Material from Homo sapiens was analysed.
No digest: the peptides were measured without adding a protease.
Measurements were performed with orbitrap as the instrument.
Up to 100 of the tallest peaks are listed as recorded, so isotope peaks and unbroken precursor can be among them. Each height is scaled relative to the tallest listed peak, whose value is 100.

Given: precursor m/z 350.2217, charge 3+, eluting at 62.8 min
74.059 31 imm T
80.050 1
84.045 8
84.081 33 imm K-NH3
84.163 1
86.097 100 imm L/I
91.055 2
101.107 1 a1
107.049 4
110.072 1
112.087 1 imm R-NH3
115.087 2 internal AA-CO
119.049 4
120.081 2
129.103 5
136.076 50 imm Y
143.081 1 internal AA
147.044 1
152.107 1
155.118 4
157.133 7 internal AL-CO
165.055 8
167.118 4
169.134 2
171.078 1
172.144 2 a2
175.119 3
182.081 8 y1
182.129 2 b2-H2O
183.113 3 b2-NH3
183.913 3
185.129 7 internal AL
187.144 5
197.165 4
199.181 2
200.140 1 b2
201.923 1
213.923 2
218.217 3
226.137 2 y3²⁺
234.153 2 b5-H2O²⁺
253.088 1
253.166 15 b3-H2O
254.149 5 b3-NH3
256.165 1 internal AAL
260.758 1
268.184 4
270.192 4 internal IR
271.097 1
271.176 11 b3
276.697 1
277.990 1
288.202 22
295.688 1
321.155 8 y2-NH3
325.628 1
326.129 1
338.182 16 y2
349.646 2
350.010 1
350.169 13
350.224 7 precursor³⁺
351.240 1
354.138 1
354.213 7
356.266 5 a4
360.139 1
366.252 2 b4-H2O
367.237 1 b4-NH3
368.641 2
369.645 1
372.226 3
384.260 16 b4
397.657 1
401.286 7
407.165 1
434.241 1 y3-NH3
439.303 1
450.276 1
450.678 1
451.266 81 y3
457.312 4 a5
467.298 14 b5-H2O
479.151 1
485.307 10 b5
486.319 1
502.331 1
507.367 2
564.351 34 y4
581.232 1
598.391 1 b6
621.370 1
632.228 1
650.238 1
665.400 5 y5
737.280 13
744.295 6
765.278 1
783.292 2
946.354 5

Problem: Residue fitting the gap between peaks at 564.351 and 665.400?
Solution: Peak-to-peak difference 101.049; matches threonine (T), residue mass 101.048.

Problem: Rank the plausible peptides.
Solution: KAALTIIRY, confident, 99%

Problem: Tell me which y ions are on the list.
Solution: y1, y2, y3, y4 and y5.

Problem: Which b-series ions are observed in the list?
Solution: b2, b3, b4, b5 and b6.

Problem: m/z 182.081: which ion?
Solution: You are looking at y1 at m/z 182.081, which corresponds to the last residue (Y), charge 1+.

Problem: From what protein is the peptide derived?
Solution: Unconventional myosin-Id (MYO1D, O94832), residues 722 to 730.